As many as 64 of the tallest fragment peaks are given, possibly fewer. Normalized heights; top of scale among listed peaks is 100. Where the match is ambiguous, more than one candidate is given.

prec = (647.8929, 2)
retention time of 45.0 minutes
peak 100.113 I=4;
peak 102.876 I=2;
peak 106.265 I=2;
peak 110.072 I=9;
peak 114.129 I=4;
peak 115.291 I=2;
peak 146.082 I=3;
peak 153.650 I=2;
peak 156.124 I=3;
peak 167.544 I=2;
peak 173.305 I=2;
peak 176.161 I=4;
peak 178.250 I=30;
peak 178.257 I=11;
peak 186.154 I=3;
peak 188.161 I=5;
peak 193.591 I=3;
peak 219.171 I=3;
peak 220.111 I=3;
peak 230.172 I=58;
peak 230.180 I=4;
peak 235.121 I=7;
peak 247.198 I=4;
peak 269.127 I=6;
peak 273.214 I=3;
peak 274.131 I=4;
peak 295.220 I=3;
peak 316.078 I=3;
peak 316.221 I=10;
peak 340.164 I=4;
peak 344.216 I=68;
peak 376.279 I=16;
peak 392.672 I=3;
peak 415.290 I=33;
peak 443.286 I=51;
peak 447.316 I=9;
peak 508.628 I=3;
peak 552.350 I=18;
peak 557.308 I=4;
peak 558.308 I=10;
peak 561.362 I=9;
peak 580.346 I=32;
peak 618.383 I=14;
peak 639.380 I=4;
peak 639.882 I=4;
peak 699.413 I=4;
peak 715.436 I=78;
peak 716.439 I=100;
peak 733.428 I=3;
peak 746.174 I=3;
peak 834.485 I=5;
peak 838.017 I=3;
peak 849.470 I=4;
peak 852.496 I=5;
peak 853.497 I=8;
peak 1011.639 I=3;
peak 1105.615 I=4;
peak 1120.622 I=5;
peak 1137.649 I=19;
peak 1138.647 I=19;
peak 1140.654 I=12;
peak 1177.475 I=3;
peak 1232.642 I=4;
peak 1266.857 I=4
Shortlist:
1) [+229.1629]-NVHPGNAK[+229.1629] (almost certain)
Chemical formula: C51[13C]8H97N15[15N]2O15 | Mass error: +11.8 ppm | Explained intensity: 57% | Backbone bonds with an ion: 7 of 7 | Precursor neutral mass: 1293.771 Da | Residues the ladder does not order: none
Peak labels:
376.279 → y1
447.316 → y2
561.362 → y3
618.383 → y4
715.436 → y5
852.496 → y6
344.216 → b1
443.286 → b2
580.346 → b3
316.221 → a1
415.290 → a2
552.350 → a3
639.380 → precursor-NH3++
235.121 → int HP
269.127 → int PGN
340.164 → int PGNA
110.072 → imm(H)
230.172 → intact tag
639.882 → precursor-NH3++ 13C

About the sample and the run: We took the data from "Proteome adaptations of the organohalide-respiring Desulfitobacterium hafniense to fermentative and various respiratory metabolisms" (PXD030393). Source organism: Desulfitobacterium hafniense DCB-2. Sample details: strain: DCB-2; material: cells; extract: OFF-Gel peptide fraction; fraction: 12. Cleaved with trypsin. Data were collected with HCD fragmentation on Orbitrap Fusion Lumos.